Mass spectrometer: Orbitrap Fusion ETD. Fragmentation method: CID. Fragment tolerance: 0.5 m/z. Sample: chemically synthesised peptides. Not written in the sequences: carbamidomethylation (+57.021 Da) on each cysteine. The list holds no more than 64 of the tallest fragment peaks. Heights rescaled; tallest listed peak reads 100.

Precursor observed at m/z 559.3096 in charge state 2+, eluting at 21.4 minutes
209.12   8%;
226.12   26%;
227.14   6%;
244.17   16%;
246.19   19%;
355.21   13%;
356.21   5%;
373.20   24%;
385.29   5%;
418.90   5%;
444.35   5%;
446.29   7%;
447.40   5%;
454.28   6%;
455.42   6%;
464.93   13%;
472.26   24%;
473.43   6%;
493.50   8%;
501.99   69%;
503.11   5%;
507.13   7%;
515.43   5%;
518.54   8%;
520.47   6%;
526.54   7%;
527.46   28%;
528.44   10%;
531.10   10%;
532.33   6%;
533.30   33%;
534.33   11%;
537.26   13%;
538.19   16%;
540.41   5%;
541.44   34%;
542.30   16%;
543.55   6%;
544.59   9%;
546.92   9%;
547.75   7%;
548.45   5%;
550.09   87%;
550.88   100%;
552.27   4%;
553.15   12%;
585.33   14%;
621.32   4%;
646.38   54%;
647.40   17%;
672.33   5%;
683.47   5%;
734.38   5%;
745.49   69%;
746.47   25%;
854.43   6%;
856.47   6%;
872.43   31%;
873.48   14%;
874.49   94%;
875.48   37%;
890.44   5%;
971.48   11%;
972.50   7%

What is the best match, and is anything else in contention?
1) DKEVLSAEVK (confidence 99%)

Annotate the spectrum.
{"226.12": "b2-18", "244.17": "b2", "246.19": "y2", "355.21": "b3-18", "373.20": "b3", "444.35": "a4", "446.29": "y4", "454.28": "b4-18", "472.26": "b4", "473.43": "b4 iso1", "501.99": "y9^2+", "533.30": "y5", "534.33": "y5 iso1", "550.09": "prec-18^2+", "585.33": "b5", "646.38": "y6", "647.40": "y6 iso1", "672.33": "b6", "745.49": "y7", "746.47": "y7 iso1", "854.43": "b8-18", "856.47": "y8-18", "872.43": "b8", "873.48": "b8 iso1", "874.49": "y8", "875.48": "y8 iso1", "971.48": "b9", "972.50": "b9 iso1"}

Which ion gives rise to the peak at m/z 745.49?
At m/z 745.49 the ion is y7, which denotes the last 7 residues (VLSAEVK), charge 1+.